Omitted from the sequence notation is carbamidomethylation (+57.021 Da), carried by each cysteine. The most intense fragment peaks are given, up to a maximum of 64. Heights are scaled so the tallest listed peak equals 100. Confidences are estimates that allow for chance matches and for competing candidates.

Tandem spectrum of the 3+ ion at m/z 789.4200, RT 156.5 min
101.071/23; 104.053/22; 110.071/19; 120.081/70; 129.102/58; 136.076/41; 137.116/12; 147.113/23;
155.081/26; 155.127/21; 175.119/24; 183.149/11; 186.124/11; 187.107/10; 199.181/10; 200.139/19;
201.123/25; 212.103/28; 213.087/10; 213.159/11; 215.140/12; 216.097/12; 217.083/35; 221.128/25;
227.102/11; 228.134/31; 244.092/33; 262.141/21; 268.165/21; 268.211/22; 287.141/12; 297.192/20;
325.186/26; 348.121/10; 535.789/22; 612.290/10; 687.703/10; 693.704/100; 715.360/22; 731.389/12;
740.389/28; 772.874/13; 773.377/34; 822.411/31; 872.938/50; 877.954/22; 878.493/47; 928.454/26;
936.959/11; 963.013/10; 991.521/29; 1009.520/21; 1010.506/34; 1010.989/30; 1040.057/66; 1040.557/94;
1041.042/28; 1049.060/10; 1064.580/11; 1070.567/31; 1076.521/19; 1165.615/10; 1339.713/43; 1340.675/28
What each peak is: 147.113 y1, 262.141 y2, 731.389 y6, 1070.567 y9, 535.789 y9(2+), 1339.713 y12, 877.954 y16(2+), 963.013 y18(2+), 991.521 y19(2+), 1040.057 y20(2+), 693.704 y20(3+), 129.102 y1-H2O, 1009.520 b10-H2O, 1010.506 b10-NH3, 212.103 internal PGG, 228.134 internal GGL, 268.165 internal IPG, 297.192 internal AKP, 325.186 internal IPGG, 101.071 imm(Q), 104.053 imm(M), 1040.557 y20(2+) isotope
Rank 1: [+43.0058]-MIPGGLSEAKPATPEIQEIVDK
How sure: 90%
Molecular formula: C103H172N26O35S
Monoisotopic mass: 2365.2199 Da
Matched intensity: 45%
From protein: Cystatin-A (CSTA, P01040)
Residues: 1-22

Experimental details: Biological source: Homo sapiens. Experimental condition: material: prostate tissue, formalin-fixed paraffin-embedded; method: Super-SILAC spike-in standard, SAX fractionation, Q Exactive; extract: whole cell protein extract, FASP digest. The digest was prepared with trypsin. MS2 fragmentation method: HCD.